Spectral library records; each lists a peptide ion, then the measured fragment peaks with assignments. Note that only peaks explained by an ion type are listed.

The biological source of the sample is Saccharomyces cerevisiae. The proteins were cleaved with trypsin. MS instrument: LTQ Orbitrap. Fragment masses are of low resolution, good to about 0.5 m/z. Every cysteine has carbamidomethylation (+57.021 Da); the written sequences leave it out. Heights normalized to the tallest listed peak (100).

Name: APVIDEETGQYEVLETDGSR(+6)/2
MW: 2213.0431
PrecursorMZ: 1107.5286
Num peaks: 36
496.36 6 b5
754.39 11 b7
765.45 8 y7-H2O
783.40 100 y7
784.38 11 y7 isotope
837.46 9 b8-H2O
855.28 11 b8
882.43 43 y8
883.59 6 y8 isotope
1011.64 35 y9
1012.63 8 y9 isotope
1022.49 9 b10-H2O
1040.59 25 b10
1174.70 55 y10
1175.70 11 y10 isotope
1185.59 6 b11-H2O
1203.50 18 b11
1285.54 6 y11-NH3
1302.47 16 y11
1314.51 6 b12-H2O
1332.48 13 b12
1359.69 69 y12
1360.75 19 y12 isotope
1413.58 12 b13-H2O
1431.55 41 b13
1432.69 13 b13 isotope
1460.70 47 y13
1461.66 10 y13 isotope
1571.81 7 y14-H2O
1589.71 20 y14
1590.85 9 y14 isotope
1700.95 6 y15-H2O
1718.89 20 y15
1719.85 6 y15 isotope
1833.96 22 y16
1946.87 9 y17 or b18
How sure: confident, 99%